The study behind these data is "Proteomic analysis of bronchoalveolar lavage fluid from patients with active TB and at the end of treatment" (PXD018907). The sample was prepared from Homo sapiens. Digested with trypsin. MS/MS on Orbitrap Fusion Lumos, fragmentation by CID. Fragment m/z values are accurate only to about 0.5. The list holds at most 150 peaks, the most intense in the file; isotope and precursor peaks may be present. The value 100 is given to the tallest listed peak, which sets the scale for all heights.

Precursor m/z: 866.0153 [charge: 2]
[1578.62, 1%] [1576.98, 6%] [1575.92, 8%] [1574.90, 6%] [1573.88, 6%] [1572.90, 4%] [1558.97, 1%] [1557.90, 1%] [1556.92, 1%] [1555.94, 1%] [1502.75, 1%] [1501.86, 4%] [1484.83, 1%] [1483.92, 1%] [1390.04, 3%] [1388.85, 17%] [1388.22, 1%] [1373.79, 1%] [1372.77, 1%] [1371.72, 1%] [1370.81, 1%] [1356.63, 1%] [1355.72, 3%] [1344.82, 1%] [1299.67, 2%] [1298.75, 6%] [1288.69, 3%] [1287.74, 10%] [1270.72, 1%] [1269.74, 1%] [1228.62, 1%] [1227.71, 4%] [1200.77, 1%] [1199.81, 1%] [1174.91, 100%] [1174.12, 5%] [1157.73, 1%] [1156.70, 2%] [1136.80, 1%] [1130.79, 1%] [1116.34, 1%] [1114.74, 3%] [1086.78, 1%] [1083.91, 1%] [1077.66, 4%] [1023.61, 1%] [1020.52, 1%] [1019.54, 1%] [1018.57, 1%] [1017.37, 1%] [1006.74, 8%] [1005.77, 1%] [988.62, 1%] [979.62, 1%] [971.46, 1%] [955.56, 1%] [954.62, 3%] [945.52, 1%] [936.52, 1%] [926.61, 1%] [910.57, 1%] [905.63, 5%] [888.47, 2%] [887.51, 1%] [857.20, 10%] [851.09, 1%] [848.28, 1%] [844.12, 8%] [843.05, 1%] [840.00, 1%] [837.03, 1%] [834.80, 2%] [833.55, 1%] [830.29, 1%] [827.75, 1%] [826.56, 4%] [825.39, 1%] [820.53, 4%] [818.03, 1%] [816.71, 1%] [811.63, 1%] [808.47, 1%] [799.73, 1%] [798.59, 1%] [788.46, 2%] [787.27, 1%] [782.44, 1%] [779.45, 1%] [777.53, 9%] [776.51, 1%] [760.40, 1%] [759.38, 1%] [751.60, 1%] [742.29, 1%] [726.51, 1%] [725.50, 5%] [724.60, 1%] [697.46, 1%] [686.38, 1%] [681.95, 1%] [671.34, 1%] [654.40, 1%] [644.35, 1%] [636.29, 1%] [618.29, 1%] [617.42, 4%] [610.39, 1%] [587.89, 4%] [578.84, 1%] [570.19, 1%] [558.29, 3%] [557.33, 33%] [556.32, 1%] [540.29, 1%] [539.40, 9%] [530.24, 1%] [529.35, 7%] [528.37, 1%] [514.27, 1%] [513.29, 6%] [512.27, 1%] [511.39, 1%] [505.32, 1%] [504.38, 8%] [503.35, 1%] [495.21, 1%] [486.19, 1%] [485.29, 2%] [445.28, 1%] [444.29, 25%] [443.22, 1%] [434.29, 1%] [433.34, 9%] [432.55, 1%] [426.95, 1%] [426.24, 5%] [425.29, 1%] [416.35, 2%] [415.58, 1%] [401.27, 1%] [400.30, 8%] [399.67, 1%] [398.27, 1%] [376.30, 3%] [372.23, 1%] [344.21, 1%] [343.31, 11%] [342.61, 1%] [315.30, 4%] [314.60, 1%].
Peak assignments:
ion	m/z
y1 +K[+229.1629]	376.30
y2 +G	433.34
y3 +A	504.38
y4 +L	617.42
y5 +C[+57.0215]	777.53
y6 +Q	905.63
y7 +T	1006.74
y8 +A	1077.66
y9 +P	1174.91
y9^2	587.89
y10 +L	1287.74
y11 +T	1388.85
b1 +[+229.1629]-L	343.31
b2 +T	444.29
b3 +L	557.33
b5 +PA	725.50
b6 +T	826.56
b7 +Q	954.62
b8 +C[+57.0215]	1114.74
b9 +L	1227.71
b10 +A	1298.75
b11 +G	1355.72
y9-H2O	1156.70
b2-H2O	426.24
b3-H2O	539.40
a1	315.30
a3	529.35
precursor-H2O^2	857.20
y2+i	434.29
b2+i	445.28
y3+i	505.32
b3-H2O+i	540.29
b3+i	558.29
y4+i	618.29
b5+i	726.51
b6+i	827.75
b7+i	955.56
y9-H2O+i	1157.73
b9+i	1228.62
y10+i	1288.69
b10+i	1299.67
b11+i	1356.63
y11+i	1390.04
Leading candidate: [+229.1629]-LTLPATQC[+57.0215]LAGK[+229.1629]
Est. probability: 0.99
Modifications: a TMT 6/10/11-plex tag on the N-terminus, carbamidomethylation on C8 and a TMT 6/10/11-plex tag on K12; Chemical formula: C71[13C]8H137N17[15N]2O21S; Theoretical neutral mass: 1730.0166 Da; Precursor mass error: -0.3 ppm; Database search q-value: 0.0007; Protein match: Immunoglobulin heavy constant alpha 1 (IGHA1, P01876); Position in protein: 70-81; Organism: Homo sapiens; Measured neutral mass: 1730.016 Da; Residues whose order the peaks leave open: none